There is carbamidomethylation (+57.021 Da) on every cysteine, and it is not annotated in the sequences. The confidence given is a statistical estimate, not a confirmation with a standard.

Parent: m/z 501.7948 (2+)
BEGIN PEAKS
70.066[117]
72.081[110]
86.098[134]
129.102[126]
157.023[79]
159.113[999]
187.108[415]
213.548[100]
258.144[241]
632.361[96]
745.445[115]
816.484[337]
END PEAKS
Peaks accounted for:
  72.081 imm(V)
  86.098 imm(L/I)
  129.102 y1-H2O
  159.113 a2
  187.108 b2
  258.144 b3
  632.361 y5
  745.445 y6
  816.484 y7
What it could be:
1. SVALIEKDK 90%
Modifications: none; Formula: C44H79N11O15; Explained intensity: 90%; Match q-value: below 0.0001; Neutral mass: 1001.575 Da; Residues whose order the peaks leave open: S1-V2, I5-K9

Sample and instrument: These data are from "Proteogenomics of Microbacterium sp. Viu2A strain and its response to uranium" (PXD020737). Organism(s): Microbacterium sp. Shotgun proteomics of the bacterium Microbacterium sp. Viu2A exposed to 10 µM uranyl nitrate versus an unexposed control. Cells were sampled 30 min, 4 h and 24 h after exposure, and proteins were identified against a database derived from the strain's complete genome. Sample conditions: strain: Viu2A. The protein sample was treated with trypsin for digestion. Data acquired on Q Exactive HF.